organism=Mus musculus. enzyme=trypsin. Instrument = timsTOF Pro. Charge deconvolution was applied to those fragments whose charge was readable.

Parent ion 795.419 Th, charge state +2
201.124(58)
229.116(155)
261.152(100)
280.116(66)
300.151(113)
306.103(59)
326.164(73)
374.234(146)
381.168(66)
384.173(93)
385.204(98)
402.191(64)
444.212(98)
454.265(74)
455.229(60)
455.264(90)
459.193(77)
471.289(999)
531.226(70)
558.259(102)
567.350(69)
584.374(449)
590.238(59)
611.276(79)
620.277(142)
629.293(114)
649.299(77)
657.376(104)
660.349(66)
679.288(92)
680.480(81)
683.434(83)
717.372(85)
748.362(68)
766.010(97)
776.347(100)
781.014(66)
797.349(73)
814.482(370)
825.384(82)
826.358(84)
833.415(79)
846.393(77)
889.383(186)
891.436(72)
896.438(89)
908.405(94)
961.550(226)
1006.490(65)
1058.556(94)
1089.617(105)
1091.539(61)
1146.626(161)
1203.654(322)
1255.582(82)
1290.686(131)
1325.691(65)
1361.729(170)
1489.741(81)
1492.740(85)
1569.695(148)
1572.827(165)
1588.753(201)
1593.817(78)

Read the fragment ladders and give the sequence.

The precursor appears at m/z 795.419 with charge 2+; its neutral mass is 1588.823 Da.

Reading the y ions from the C-terminus, with water plus a proton (19.018) as the start:
y2 261.152: +242.134 = a gap (could be E + L/I, or K + N, in either order)
y3 374.234: +113.082 = L/I
y4 471.289: +97.055 = P
y5 584.374: +113.085 = L/I
y6 683.434: +99.060 = V
y7 814.482: +131.048 = M
y8 961.550: +147.068 = F
y? 1089.617: +128.067 = a gap (could be Q, or A + G, in either order)
y? 1146.626: +57.009 = G
y? 1203.654: +57.028 = G
y? 1290.686: +87.032 = S
y? 1361.729: +71.043 = A
Gap between the last y ion and the whole peptide (MH+): 228.10 = a gap (could be D + L/I, or E + V, or M + P, or N + N, in either order)

Series: b; read from: N-terminus; start: a proton (1.007):
b2 229.116: +228.109 = a gap (could be D + L/I, or E + V, or M + P, in either order)
b3 300.151: +71.035 = A
b5 444.212: +144.061 = a gap (could be G + S, in either order)
b? 558.259: +114.047 = tentatively N, or G + G
b? 629.293: +71.034 = A
b? 776.347: +147.054 = F

From b 558.259, y 1089.617 and the neutral mass: 57.04 = G

These singly charged ions give only part of the sequence: <228.109>ASGGGAFMVLPL<242.134>. Read L as L or I.

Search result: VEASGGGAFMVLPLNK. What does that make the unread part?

VE accounts for the 228.109 gap (calc. 228.111).
NK accounts for the 242.134 gap (calc. 242.138).
The whole peptide comes to 1588.828 Da, against 1588.823 measured.

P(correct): 99%
Marked peaks: {"y4": 471.289, "y5": 584.374, "y7": 814.482, "y12": 1203.654, "y8": 961.550, "b10-H2O": 889.383, "y14": 1361.729, "y11": 1146.626, "b2": 229.116, "y3": 374.234, "y13": 1290.686, "b8": 629.293, "b3": 300.151, "y10": 1089.617, "b7": 558.259, "b9": 776.347, "y2": 261.152, "b5": 444.212, "y6": 683.434, "b8-H2O": 611.276, "y4-NH3": 454.265, "y5-NH3": 567.350, "a9": 748.362, "a2": 201.124}